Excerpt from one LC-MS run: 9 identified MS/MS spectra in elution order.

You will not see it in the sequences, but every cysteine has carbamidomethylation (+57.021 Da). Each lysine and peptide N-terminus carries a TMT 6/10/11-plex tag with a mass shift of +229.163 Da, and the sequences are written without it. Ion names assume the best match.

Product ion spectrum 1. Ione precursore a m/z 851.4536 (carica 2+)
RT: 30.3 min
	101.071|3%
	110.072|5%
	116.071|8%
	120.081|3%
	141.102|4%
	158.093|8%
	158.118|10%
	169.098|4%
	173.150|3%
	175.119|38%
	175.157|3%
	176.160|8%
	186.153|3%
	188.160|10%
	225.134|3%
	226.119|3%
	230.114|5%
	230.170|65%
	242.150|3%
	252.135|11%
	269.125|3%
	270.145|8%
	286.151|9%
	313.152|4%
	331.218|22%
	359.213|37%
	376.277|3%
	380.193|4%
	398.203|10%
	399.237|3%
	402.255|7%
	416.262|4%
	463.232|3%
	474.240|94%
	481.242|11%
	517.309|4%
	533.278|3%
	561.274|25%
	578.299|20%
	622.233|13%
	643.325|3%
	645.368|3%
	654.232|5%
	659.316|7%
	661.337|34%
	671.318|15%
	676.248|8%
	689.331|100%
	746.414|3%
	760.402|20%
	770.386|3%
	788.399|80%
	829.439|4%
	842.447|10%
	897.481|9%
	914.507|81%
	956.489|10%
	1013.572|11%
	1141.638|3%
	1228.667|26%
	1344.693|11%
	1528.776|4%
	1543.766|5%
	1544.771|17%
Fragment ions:
* 175.119 = y1 +R
* 416.262 = y3 +LQ
* 517.309 = y4 +T
* 645.368 = y5 +Q
* 746.414 = y6 +T
* 914.507 = y8 +PA
* 1013.572 = y9 +V
* 1141.638 = y10 +Q
* 1228.667 = y11 +S
* 359.213 = b1 +E
* 474.240 = b2 +D
* 561.274 = b3 +S
* 689.331 = b4 +Q
* 788.399 = b5 +V
* 956.489 = b7 +PA
* 158.093 = y1-17
* 286.151 = y2-17
* 399.237 = y3-17
* 897.481 = y8-17
* 671.318 = b4-18
* 770.386 = b5-18
* 331.218 = a1
* 533.278 = a3
* 661.337 = a4
* 760.402 = a5
* 842.447 = prec-18^2
* 141.102 = int(PA-28)
* 169.098 = int(PA)
* 230.114 = int(TQ)
* 242.150 = int(LQ)
* 252.135 = int(PAT-18)
* 270.145 = int(PAT)
* 398.203 = int(PATQ)
* 101.071 = immonium Q
* 230.170 = whole tag
Sequence: EDSQVPATQTLQR
Posterior probability: 99%
Calculated mass: 1700.8896 Da; Bonds covered: 10 of 12; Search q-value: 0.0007

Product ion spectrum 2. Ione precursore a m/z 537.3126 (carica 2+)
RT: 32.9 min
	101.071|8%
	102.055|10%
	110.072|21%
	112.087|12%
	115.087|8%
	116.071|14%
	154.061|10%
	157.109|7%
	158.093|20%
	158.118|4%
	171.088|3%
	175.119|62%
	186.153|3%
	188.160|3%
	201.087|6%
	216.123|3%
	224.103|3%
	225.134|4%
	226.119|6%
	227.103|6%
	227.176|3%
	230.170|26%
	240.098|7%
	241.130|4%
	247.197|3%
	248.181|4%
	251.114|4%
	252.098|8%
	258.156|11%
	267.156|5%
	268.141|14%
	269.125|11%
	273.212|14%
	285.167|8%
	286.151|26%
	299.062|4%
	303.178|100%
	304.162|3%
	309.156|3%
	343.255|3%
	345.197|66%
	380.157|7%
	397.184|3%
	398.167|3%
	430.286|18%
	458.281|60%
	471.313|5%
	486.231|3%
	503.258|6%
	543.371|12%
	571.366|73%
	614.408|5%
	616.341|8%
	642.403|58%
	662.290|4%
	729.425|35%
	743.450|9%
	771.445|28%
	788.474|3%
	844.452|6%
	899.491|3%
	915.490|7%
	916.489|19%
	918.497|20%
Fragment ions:
* 175.119 = y1 +R
* 303.178 = y2 +Q
* 503.258 = y4 +AE
* 616.341 = y5 +L
* 729.425 = y6 +L
* 345.197 = b1 +D
* 458.281 = b2 +L
* 571.366 = b3 +L
* 642.403 = b4 +A
* 771.445 = b5 +E
* 157.109 = y1-18
* 158.093 = y1-17
* 285.167 = y2-18
* 286.151 = y2-17
* 486.231 = y4-17
* 430.286 = a2
* 543.371 = a3
* 614.408 = a4
* 743.450 = a5
* 201.087 = int(AE)
* 227.176 = int(LL)
* 101.071 = immonium Q
* 102.055 = immonium E
* 112.087 = immonium R-17
* 230.170 = whole tag
Sequence: DLLAEQR
Posterior probability: 99%
Calculated mass: 1072.6080 Da; Bonds covered: 6 of 6; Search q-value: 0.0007

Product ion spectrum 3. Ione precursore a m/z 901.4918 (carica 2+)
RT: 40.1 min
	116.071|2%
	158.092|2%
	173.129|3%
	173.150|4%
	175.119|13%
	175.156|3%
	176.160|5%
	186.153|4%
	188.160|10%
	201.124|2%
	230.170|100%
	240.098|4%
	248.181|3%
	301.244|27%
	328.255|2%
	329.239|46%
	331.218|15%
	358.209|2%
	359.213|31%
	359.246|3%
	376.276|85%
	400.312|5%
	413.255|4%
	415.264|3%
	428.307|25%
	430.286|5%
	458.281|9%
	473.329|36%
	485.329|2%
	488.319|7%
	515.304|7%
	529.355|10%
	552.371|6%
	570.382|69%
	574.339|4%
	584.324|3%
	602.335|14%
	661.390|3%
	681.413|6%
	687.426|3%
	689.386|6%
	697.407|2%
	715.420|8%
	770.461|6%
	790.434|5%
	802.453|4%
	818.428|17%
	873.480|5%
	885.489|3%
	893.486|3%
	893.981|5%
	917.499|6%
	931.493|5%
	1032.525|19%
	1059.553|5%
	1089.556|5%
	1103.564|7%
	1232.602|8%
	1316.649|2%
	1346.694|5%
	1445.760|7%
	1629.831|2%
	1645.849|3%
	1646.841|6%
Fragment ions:
* 376.276 = y1 +K
* 473.329 = y2 +P
* 570.382 = y3 +P
* 770.461 = y5 +AE
* 885.489 = y6 +D
* 329.239 = b1 +V
* 428.307 = b2 +V
* 529.355 = b3 +T
* 689.386 = b4 +C
* 818.428 = b5 +E
* 917.499 = b6 +V
* 1032.525 = b7 +D
* 1103.564 = b8 +A
* 1232.602 = b9 +E
* 359.246 = y1-17
* 552.371 = y3-18
* 681.413 = y4-18
* 301.244 = a1
* 400.312 = a2
* 661.390 = a4
* 790.434 = a5
* 173.129 = int(VT-28)
* 201.124 = int(VT)
* 230.170 = whole tag
Sequence: VVTCEVDAEPPK
Posterior probability: 99%
Calculated mass: 1800.9697 Da; Bonds covered: 11 of 11; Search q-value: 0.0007

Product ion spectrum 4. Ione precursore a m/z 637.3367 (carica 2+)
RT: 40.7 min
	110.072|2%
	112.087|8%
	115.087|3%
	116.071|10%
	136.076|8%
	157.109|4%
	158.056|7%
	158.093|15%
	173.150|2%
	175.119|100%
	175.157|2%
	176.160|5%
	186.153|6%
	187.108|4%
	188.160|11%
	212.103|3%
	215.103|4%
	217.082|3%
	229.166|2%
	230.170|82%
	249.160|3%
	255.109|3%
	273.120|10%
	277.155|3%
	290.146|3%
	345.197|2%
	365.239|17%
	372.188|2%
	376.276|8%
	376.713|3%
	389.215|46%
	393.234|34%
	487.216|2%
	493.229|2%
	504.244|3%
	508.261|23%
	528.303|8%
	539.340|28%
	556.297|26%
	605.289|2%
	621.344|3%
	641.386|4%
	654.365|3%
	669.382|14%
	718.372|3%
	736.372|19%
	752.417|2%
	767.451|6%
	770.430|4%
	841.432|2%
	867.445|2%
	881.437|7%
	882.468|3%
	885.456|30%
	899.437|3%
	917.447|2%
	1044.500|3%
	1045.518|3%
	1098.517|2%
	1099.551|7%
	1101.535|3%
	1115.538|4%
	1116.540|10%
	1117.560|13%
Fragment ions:
* 175.119 = y1 +R
* 290.146 = y2 +D
* 389.215 = y3 +V
* 504.244 = y4 +D
* 605.289 = y5 +T
* 718.372 = y6 +L
* 881.437 = y7 +Y
* 393.234 = b1 +Y
* 556.297 = b2 +Y
* 669.382 = b3 +L
* 770.430 = b4 +T
* 885.456 = b5 +D
* 1099.551 = b7 +VD
* 157.109 = y1-18
* 158.093 = y1-17
* 273.120 = y2-17
* 372.188 = y3-17
* 487.216 = y4-17
* 752.417 = b4-18
* 867.445 = b5-18
* 365.239 = a1
* 528.303 = a2
* 641.386 = a3
* 187.108 = int(DV-28)
* 215.103 = int(DV)
* 217.082 = int(TD)
* 249.160 = int(YL-28)
* 277.155 = int(YL)
* 493.229 = int(YLTD)
* 112.087 = immonium R-17
* 136.076 = immonium Y
* 230.170 = whole tag
Sequence: YYLTDVDR
Posterior probability: 99%
Calculated mass: 1272.6553 Da; Bonds covered: 7 of 7; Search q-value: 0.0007

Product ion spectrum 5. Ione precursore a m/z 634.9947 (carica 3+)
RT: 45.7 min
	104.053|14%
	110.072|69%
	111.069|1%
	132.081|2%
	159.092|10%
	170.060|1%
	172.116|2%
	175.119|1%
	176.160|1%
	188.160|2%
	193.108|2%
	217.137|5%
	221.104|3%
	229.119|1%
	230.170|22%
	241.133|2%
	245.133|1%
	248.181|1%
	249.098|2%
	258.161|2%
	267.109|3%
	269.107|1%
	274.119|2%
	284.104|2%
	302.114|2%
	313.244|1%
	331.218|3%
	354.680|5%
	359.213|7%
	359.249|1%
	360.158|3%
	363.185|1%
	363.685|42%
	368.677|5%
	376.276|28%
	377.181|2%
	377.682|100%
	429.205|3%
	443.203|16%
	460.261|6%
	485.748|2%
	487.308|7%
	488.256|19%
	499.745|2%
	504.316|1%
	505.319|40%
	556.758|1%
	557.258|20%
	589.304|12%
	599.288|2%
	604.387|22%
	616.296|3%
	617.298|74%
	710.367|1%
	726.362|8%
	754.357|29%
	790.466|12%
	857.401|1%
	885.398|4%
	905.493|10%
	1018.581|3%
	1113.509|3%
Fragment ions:
* 376.276 = y1 +K
* 505.319 = y2 +E
* 604.387 = y3 +V
* 790.466 = y4 +W
* 905.493 = y5 +D
* 1018.581 = y6 +I
* 359.213 = b1 +E
* 488.256 = b2 +E
* 617.298 = b3 +E
* 754.357 = b4 +H
* 377.682 = b4^2
* 885.398 = b5 +M
* 443.203 = b5^2
* 499.745 = b6^2 +I
* 1113.509 = b7 +D
* 557.258 = b7^2
* 359.249 = y1-17
* 487.308 = y2-18
* 599.288 = b3-18
* 368.677 = b4-18^2
* 331.218 = a1
* 460.261 = a2
* 589.304 = a3
* 726.362 = a4
* 857.401 = a5
* 217.137 = int(MI-28)
* 229.119 = int(ID)
* 245.133 = int(MI)
* 249.098 = int(EH-18)
* 267.109 = int(EH)
* 269.107 = int(HM)
* 274.119 = int(DW-28)
* 302.114 = int(DW)
* 360.158 = int(MID)
* 104.053 = immonium M
* 110.072 = immonium H
* 159.092 = immonium W
* 230.170 = whole tag
Sequence: EEEHMIDWVEK
Posterior probability: 99%
Calculated mass: 1901.9599 Da; Bonds covered: 10 of 10; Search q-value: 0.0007

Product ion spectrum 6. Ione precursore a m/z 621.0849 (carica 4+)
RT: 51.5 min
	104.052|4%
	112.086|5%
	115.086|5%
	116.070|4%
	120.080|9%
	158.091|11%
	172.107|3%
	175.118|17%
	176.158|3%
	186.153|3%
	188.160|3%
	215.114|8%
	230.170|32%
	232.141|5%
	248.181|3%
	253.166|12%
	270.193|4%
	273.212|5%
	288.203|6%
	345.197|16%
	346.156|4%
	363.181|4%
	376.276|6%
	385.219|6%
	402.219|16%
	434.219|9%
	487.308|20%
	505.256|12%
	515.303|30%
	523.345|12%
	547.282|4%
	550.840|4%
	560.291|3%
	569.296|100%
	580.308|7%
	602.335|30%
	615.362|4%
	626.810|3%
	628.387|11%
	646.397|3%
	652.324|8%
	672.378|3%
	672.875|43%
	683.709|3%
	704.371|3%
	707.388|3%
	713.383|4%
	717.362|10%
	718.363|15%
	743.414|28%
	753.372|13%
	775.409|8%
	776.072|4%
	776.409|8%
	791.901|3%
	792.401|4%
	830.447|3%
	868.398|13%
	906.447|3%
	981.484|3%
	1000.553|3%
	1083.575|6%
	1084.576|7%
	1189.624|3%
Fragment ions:
* 175.118 = y1 +R
* 232.141 = y2 +G
* 363.181 = y3 +M
* 434.219 = y4 +A
* 505.256 = y5 +A
* 652.324 = y6 +F
* 753.372 = y7 +T
* 868.398 = y8 +D
* 569.296 = y10^2 +LR
* 626.810 = y11^2 +D
* 580.308 = y13^3 +KE
* 345.197 = b1 +D
* 402.219 = b2 +G
* 515.303 = b3 +I
* 628.387 = b4 +I
* 743.414 = b5 +D
* 550.840 = b6^2 +K
* 615.362 = b7^2 +E
* 672.875 = b8^2 +D
* 158.091 = y1-17
* 215.114 = y2-17
* 346.156 = y3-17
* 560.291 = y10-18^2
* 487.308 = a3
* 270.193 = int(LR)
* 385.219 = int(DLR)
* 602.335 = int(DKE)
* 717.362 = int(DKED)
* 104.052 = immonium M
* 112.086 = immonium R-17
* 120.080 = immonium F
* 230.170 = whole tag
Sequence: DGIIDKEDLRDTFAAMGR
Posterior probability: 99%
Calculated mass: 2480.3099 Da; Bonds covered: 16 of 17; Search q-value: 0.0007

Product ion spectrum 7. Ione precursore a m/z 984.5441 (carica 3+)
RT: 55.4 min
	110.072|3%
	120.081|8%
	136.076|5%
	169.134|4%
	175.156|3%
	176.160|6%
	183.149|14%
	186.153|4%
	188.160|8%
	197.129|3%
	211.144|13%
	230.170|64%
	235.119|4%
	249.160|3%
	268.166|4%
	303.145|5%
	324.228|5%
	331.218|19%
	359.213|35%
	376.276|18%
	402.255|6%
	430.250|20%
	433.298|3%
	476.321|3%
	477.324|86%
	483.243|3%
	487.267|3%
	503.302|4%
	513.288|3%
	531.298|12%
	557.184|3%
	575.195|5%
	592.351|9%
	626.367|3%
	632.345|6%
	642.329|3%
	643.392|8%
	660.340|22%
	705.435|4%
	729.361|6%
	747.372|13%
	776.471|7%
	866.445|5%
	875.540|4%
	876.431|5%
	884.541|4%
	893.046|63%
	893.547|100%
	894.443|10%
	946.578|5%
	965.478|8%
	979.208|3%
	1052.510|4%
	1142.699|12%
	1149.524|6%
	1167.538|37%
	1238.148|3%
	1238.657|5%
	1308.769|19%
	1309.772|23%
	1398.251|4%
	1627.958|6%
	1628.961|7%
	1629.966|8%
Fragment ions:
* 376.276 = y1 +K
* 477.324 = y2 +T
* 592.351 = y3 +D
* 705.435 = y4 +L
* 776.471 = y5 +A
* 875.540 = y6 +V
* 946.578 = y7 +A
* 1142.699 = y9 +PV
* 893.046 = y14^2
* 359.213 = b1 +E
* 430.250 = b2 +A
* 531.298 = b3 +T
* 660.340 = b4 +E
* 747.372 = b5 +S
* 894.443 = b6 +F
* 965.478 = b7 +A
* 1052.510 = b8 +S
* 1167.538 = b9 +D
* 1238.148 = b21^2
* 884.541 = y14-17^2
* 513.288 = b3-18
* 642.329 = b4-18
* 729.361 = b5-18
* 876.431 = b6-18
* 1149.524 = b9-18
* 331.218 = a1
* 402.255 = a2
* 503.302 = a3
* 632.345 = a4
* 866.445 = a6
* 169.134 = int(PV-28)
* 183.149 = int(PI-28)
* 197.129 = int(PV)
* 211.144 = int(PI)
* 268.166 = int(PVA)
* 324.228 = int(PIL)
* 643.392 = int(PILYR)
* 120.081 = immonium F
* 136.076 = immonium Y
* 230.170 = whole tag
* 893.547 = y14^2 13C
* 1238.657 = b21^2 13C
Sequence: EATESFASDPILYRPVAVALDTK
Posterior probability: 99%
Calculated mass: 2950.6057 Da; Bonds covered: 17 of 22; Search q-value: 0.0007

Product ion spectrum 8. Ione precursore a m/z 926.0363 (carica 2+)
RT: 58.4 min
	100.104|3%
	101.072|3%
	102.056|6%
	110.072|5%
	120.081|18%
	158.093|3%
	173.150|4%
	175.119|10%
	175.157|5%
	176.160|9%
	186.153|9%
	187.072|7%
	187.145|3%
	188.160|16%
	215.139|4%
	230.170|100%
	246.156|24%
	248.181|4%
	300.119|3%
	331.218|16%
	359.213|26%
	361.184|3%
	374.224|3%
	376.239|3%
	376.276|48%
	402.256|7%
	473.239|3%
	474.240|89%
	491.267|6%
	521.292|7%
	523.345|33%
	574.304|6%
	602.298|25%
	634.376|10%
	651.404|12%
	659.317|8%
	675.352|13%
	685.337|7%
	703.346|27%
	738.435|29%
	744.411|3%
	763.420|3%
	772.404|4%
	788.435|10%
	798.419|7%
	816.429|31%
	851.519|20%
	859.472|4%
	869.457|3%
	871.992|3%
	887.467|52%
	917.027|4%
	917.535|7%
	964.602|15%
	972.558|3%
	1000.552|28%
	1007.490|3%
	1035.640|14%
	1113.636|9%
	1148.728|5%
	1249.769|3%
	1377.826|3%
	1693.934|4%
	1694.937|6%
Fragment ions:
* 376.276 = y1 +K
* 523.345 = y2 +F
* 651.404 = y3 +Q
* 738.435 = y4 +S
* 851.519 = y5 +L
* 964.602 = y6 +L
* 1035.640 = y7 +A
* 1148.728 = y8 +L
* 1249.769 = y9 +T
* 1377.826 = y10 +Q
* 359.213 = b1 +E
* 474.240 = b2 +D
* 602.298 = b3 +Q
* 703.346 = b4 +T
* 816.429 = b5 +L
* 887.467 = b6 +A
* 1000.552 = b7 +L
* 1113.636 = b8 +L
* 634.376 = y3-17
* 685.337 = b4-18
* 798.419 = b5-18
* 869.457 = b6-18
* 331.218 = a1
* 574.304 = a3
* 675.352 = a4
* 788.435 = a5
* 859.472 = a6
* 972.558 = a7
* 917.027 = prec-18^2
* 187.145 = int(TL-28)
* 215.139 = int(TL)
* 101.072 = immonium Q
* 102.056 = immonium E
* 120.081 = immonium F
* 230.170 = whole tag
* 917.535 = prec-18^2 13C
Sequence: EDQTLALLSQFK
Posterior probability: 99%
Calculated mass: 1850.0555 Da; Bonds covered: 11 of 11; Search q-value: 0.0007

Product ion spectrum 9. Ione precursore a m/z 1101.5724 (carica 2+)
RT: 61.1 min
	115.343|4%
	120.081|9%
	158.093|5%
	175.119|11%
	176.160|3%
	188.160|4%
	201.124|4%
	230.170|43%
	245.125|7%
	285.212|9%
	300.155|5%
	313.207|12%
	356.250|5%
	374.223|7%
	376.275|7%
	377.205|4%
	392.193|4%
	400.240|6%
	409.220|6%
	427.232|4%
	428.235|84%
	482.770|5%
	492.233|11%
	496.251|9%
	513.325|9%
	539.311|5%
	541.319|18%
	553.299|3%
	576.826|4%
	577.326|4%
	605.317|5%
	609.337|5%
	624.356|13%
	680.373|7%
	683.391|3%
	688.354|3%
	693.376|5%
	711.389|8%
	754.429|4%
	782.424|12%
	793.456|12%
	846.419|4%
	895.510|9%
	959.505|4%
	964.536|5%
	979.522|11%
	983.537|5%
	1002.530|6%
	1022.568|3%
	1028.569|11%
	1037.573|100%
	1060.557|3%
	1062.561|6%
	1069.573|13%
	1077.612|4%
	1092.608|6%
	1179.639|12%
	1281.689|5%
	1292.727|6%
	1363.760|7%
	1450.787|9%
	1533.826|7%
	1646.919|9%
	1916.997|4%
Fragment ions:
* 175.119 = y1 +R
* 409.220 = y3 +FS
* 496.251 = y4 +S
* 609.337 = y5 +L
* 680.373 = y6 +A
* 793.456 = y7 +L
* 979.522 = y9 +GE
* 1092.608 = y10 +L
* 1179.639 = y11 +S
* 1292.727 = y12 +L
* 1363.760 = y13 +A
* 1450.787 = y14 +S
* 377.205 = b1 +M(+15.99)
* 492.233 = b2 +D
* 605.317 = b3 +L
* 158.093 = y1-17
* 245.125 = y2-17
* 392.193 = y3-17
* 1533.826 = y15-64
* 1646.919 = y16-64
* 428.235 = b2-64
* 541.319 = b3-64
* 688.354 = b4-64
* 846.419 = b6-64
* 959.505 = b7-64
* 577.326 = a3
* 1069.573 = prec-64^2
* 300.155 = int(LGE)
* 120.081 = immonium F
* 230.170 = whole tag
Sequence: M(+15.99)DLM(+15.99)SALSLGELALSFSR
Posterior probability: 99%
Calculated mass: 2201.1275 Da; Bonds covered: 15 of 17; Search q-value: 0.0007

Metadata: Material from Mus musculus was analysed. Recorded for this sample: strain: C57BL/6 background; material: tibialis anterior muscle; health: mixed: healthy and Duchenne muscular dystrophy models; time: 16 weeks of age; multiplexed genotypes: wild type, mdx, mdx52 (3 mice each); fraction: IEF fraction 30. Enzymatic digestion was performed using trypsin. The instrument in this experiment was Q Exactive; ions were fragmented by HCD.